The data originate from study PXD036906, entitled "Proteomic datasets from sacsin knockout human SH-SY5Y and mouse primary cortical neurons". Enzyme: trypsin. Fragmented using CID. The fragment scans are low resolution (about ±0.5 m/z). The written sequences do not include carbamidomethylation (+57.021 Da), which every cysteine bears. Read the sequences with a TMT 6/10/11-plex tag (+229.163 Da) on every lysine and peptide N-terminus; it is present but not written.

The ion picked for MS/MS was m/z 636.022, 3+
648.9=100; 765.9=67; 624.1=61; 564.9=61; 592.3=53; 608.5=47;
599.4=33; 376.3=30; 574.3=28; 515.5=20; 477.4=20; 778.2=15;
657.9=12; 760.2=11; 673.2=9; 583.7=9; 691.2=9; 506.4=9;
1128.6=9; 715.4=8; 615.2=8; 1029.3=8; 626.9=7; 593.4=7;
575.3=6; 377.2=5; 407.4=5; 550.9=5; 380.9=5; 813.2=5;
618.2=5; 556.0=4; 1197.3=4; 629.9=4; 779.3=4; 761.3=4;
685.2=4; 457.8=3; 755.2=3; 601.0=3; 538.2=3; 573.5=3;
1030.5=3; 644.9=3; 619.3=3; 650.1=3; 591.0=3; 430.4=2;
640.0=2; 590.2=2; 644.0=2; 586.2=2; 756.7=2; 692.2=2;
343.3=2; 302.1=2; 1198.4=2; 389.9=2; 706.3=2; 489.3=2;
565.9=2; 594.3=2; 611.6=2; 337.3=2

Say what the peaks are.
376.3 y1
477.4 y2
592.3 y3
691.2 y4
778.2 y5
586.2 b3
685.2 b4
457.8 b6^2
515.5 b7^2
1128.6 b8
564.9 b8^2
608.5 b9^2
657.9 b10^2
715.4 b11^2
765.9 b12^2
574.3 y3-H2O
673.2 y4-H2O
506.4 b7-H2O^2
599.4 b9-H2O^2
648.9 b10-H2O^2
377.2 y1 M+1
593.4 y3 M+1
692.2 y4 M+1
779.3 y5 M+1

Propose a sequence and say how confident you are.
INEVQTDVSVDTK
Confidence: very high